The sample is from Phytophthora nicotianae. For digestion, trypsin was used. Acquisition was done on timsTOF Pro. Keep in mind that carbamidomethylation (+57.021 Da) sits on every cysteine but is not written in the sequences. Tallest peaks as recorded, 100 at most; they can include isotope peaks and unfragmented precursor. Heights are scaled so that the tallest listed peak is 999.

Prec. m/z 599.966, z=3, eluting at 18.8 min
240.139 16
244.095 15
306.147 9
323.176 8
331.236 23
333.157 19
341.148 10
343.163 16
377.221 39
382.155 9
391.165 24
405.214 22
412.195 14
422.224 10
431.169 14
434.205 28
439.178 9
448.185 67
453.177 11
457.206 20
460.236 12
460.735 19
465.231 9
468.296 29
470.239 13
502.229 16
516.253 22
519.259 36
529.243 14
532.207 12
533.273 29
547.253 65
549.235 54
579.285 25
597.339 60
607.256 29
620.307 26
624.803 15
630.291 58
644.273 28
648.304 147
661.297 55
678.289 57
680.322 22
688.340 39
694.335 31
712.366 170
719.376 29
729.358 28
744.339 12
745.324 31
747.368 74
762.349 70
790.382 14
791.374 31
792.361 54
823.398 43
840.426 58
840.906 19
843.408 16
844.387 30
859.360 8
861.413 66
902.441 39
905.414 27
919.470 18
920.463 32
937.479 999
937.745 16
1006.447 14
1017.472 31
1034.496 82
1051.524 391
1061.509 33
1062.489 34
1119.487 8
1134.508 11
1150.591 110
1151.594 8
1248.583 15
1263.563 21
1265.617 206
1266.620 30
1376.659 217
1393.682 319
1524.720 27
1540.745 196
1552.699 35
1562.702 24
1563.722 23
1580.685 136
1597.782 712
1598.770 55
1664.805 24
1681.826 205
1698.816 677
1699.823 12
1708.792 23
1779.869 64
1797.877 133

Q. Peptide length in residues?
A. 16 residues long.

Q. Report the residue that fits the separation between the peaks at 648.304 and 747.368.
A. Difference 99.064, in line with valine (V) (residue mass 99.068).

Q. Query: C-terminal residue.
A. Residue: lysine (K).

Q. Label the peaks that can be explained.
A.
- 331.236: y3+
- 468.296: y4+
- 597.339: y5+
- 712.366: y6+
- 840.426: y7+
- 937.479: y8+
- 1051.524: y9+
- 1150.591: y10+
- 1265.617: y11+
- 1393.682: y12+
- 1540.745: y13+
- 1597.782: y14+
- 1698.816: y15+
- 405.214: b4+
- 533.273: b5+
- 648.304: b6+
- 747.368: b7+
- 861.413: b8+
- 823.398: y7-NH3+
- 919.470: y8-H2O+
- 460.236: y8-H2O++
- 460.735: y8-NH3++
- 1034.496: y9-NH3+
- 1248.583: y11-NH3+
- 624.803: y11-NH3++
- 1376.659: y12-NH3+
- 688.340: y12-H2O++
- 790.382: y14-H2O++
- 840.906: y15-H2O++
- 240.139: b3-H2O+
- 516.253: b5-NH3+
- 630.291: b6-H2O+
- 729.358: b7-H2O+
- 843.408: b8-H2O+
- 844.387: b8-NH3+
- 377.221: a4+
- 620.307: a6+
- 719.376: a7+
- 1797.877: p+
- 244.095: internal QD
- 306.147: internal TGF
- 333.157: internal GFQ
- 341.148: internal PQD
- 343.163: internal QDV
- 391.165: internal FQD
- 434.205: internal TGFQ
- 448.185: internal GFQD
- 453.177: internal DEHA
- 457.206: internal QDVN
- 678.289: internal PQDEHA
- 1151.594: y10+ iso1
- 1266.620: y11+ iso1
- 1699.823: y15+ iso1

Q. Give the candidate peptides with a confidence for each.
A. {"VTGFQDVNPQDEHALK": "99%"}

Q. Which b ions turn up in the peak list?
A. b4, b5, b6, b7 and b8.